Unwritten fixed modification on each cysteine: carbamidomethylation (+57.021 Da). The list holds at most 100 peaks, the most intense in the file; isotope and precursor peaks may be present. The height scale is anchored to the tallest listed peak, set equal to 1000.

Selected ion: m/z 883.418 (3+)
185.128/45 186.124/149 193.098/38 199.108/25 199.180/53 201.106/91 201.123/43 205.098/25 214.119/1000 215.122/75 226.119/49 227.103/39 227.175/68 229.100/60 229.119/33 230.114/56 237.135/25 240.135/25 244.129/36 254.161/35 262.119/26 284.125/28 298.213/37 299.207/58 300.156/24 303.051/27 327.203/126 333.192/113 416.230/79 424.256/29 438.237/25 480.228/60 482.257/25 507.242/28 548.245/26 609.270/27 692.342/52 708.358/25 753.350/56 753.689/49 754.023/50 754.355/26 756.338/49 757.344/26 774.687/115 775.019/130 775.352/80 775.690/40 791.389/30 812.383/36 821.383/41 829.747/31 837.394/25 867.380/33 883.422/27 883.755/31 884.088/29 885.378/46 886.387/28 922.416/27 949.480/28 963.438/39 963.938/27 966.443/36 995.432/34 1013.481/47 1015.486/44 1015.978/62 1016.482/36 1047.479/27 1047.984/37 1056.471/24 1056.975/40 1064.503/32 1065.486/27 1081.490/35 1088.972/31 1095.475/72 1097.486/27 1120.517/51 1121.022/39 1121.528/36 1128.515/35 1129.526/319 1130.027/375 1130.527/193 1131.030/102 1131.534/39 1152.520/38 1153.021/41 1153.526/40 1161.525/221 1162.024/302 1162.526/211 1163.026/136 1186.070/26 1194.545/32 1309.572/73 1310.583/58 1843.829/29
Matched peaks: 333.192 [y2], 480.228 [y3], 609.270 [y4], 756.338 [y5], 885.378 [y6], 1013.481 [y7], 507.242 [y7++], 1047.479 [y16++], 1161.525 [y18++], 774.687 [y18+++], 812.383 [y19+++], 214.119 [b2], 327.203 [b3], 424.256 [b4], 416.230 [y3-CH4SO], 692.342 [y5-CH4SO], 821.383 [y6-CH4SO], 949.480 [y7-CH4SO], 1064.503 [y8-CH4SO], 1015.486 [y16-CH4SO++], 1129.526 [y18-CH4SO++], 1152.520 [y18-H2O++], 186.124 [a2], 299.207 [a3], 883.422 [precursor+++], 199.108 [internal PE-CO], 199.180 [internal LL-CO], 201.106 [internal PM-CO], 201.123 [internal EV-CO], 227.103 [internal PE], 227.175 [internal LL], 229.100 [internal PM], 229.119 [internal EV], 244.129 [internal DK], 254.161 [internal PR], 482.257 [internal PMPR], 215.122 [b2 isotope], 757.344 [y5 isotope], 775.019 [y18+++ isotope], 775.352 [y18+++ 2nd isotope], 775.690 [y18+++ 3rd isotope], 883.755 [precursor+++ isotope], 884.088 [precursor+++ 2nd isotope], 886.387 [y6 isotope], 1047.984 [y16++ isotope], 1130.027 [y18-CH4SO++ isotope], 1130.527 [y18-CH4SO++ 2nd isotope], 1131.030 [y18-CH4SO++ 3rd isotope], 1153.021 [y18-H2O++ isotope], 1153.526 [y18-H2O++ 2nd isotope], 1162.024 [y18++ isotope], 1162.526 [y18++ 2nd isotope], 1163.026 [y18++ 3rd isotope]
Top hit: (+43.01)-GLLPMPRPEEEEVDKEFEM(+15.99)WK - 90%
Calculated mass: 2647.2298 Da; Share of listed intensity explained: 75%; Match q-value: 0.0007

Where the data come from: Protease used: trypsin. Note that the data were acquired on Q Exactive with HCD fragmentation.